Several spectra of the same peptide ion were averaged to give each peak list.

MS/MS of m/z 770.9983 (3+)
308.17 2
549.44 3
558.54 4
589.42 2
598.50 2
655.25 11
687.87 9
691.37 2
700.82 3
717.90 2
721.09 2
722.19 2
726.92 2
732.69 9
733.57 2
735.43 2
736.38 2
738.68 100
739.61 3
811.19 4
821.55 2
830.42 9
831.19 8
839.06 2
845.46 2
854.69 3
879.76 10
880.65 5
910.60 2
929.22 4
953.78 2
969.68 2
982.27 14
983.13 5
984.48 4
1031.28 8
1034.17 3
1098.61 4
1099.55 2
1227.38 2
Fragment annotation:
811.19  y13²⁺
879.76  y14²⁺ +H
929.22  y15²⁺ +V
1031.28  y17²⁺ +GF
687.87  y17³⁺
854.69  b7
1098.61  b9 +ED
558.54  y10-H3PO4²⁺
830.42  y14-H3PO4²⁺
982.27  y17-H3PO4²⁺
655.25  y17-H3PO4³⁺
969.68  b17-H3PO4²⁺
1034.17  b18-H3PO4²⁺
738.68  parent-H3PO4³⁺
1099.55  b9 iso1
Putative peptide: SYGFVHYEDEES[+79.9663]AKEAIEK (99%)
Share of listed intensity explained: 72%
Bonds covered: 6 of 18

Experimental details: The sample analysed here came from Plasmodium falciparum. The fragmentation method was CID. Fragment masses are of low resolution, good to about 0.5 m/z.